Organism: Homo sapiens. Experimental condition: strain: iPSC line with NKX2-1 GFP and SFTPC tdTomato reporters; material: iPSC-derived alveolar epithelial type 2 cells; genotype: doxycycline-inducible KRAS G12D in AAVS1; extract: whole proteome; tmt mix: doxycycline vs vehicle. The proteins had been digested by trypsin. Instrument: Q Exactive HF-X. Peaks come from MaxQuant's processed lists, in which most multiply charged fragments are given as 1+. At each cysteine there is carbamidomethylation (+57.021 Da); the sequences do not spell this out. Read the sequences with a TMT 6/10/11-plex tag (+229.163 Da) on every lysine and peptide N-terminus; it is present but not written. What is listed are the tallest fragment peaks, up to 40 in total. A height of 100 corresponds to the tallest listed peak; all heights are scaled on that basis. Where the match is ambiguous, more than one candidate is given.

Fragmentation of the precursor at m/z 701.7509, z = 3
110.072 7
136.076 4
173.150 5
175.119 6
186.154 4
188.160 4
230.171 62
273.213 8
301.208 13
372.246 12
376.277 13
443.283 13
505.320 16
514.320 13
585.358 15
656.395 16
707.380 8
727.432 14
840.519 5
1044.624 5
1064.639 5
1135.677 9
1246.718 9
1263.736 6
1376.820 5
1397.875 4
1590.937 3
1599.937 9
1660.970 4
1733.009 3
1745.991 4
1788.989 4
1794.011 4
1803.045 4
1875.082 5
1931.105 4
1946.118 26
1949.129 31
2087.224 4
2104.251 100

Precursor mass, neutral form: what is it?
M = (m/z − 1.00728) × 3 = 2102.231 Da.

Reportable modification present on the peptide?
No, none.

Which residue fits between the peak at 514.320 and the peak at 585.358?
The match is alanine (A): gap 71.038, residue mass 71.037.

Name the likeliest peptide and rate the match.
AAAAAAALQAKSDEK
Estimated confidence: confident, 99%

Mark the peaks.
230.171 = whole tag, 273.213 = a1, 301.208 = b1, 372.246 = b2, 376.277 = y1, 443.283 = b3, 505.320 = y2, 514.320 = b4, 585.358 = b5, 656.395 = b6, 707.380 = y4, 727.432 = b7, 840.519 = b8, 1064.639 = y5, 1135.677 = y6, 1246.718 = y7-NH3, 1263.736 = y7, 1376.820 = y8, 1660.970 = y12, 1803.045 = y14